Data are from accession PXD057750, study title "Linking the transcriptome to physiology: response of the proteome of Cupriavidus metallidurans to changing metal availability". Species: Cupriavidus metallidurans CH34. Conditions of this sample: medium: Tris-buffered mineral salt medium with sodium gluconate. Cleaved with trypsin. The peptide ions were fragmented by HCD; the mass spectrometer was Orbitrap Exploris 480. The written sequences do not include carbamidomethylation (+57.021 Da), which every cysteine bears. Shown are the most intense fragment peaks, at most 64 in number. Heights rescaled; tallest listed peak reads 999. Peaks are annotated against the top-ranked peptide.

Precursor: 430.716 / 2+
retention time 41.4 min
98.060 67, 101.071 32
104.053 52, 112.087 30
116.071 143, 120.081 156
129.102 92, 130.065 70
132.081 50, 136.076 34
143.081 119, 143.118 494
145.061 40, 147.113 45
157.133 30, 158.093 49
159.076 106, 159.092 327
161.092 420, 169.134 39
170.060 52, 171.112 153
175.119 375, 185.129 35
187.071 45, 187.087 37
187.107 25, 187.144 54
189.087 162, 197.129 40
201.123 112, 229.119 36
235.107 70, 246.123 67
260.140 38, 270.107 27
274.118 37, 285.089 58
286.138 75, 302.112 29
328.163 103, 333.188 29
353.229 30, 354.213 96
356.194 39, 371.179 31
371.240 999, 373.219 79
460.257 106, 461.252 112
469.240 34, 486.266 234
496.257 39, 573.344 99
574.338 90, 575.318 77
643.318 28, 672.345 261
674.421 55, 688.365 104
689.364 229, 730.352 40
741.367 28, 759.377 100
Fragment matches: y1 +R (175.119); y3 +PV (371.240); y4 +D (486.266); y5 +W (672.345); y6 +S (759.377); b2 +TS (189.087); y1-17 (158.093); y3-18 (353.229); y3-17 (354.213); y4-17 (469.240); y5-17^2 (328.163); y6-18 (741.367); a2 (161.092); internal PV-28 (169.134); internal PV (197.129); internal SW-28 (246.123); internal SW (274.118); internal WD (302.112); imm(R-17) (112.087); imm(W) (159.092)
Match: TSWDPVR (confidence 0.99)
Monoisotopic mass: 859.4188 Da; Backbone bonds with an ion: 5 of 6; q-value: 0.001; Source protein: Extra-cytoplasmic Solute Receptor (bug, Q1LLH4); Location: 110-116; Species: Cupriavidus metallidurans; Order not fixed by the main ion series: P5-V6